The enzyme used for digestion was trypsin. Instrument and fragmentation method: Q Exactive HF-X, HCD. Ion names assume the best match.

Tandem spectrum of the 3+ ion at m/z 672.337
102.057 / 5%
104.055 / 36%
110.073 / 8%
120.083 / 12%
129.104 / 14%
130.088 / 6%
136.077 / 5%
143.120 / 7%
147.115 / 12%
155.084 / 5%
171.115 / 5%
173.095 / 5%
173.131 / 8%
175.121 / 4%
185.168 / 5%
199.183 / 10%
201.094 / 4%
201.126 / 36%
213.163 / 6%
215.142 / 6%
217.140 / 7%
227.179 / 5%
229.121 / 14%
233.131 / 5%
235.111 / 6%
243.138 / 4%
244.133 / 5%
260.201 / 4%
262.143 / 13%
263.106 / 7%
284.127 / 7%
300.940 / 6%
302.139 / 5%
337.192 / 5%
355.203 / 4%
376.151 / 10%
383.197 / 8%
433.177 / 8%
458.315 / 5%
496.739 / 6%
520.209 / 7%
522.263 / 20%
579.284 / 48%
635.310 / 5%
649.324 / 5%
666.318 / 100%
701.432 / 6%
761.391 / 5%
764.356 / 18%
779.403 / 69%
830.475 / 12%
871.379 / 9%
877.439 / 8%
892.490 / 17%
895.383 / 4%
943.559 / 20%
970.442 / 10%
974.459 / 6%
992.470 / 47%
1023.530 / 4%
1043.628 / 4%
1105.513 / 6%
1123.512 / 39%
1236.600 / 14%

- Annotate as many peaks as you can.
  147.115  y1
262.143  y2
522.263  y4
579.284  y5
666.318  y6
779.403  y7
892.490  y8
1023.530  y9
229.121  b2
635.310  b5
764.356  b6
877.439  b7
992.470  b8
496.739  b8^2
1123.512  b9
1236.600  b10
129.104  y1-H2O
130.088  y1-NH3
244.133  y2-H2O
761.391  y7-H2O
974.459  b8-H2O
201.126  a2
155.084  int. GP
199.183  int. LL-CO
215.142  int. EL-CO
227.179  int. LL
243.138  int. EL
355.203  int. LSGP
433.177  int. GPYD
102.057  Imm-E
104.055  Imm-M
136.077  Imm-Y

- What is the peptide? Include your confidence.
  DLDKYELDMLLSGPYDK
Reliability: 0.99
Probably co-isolated: EATVLELNDLVK/2 at m/z 672.38, with b3 302.139, y6 701.432, y7 830.475, y8 943.559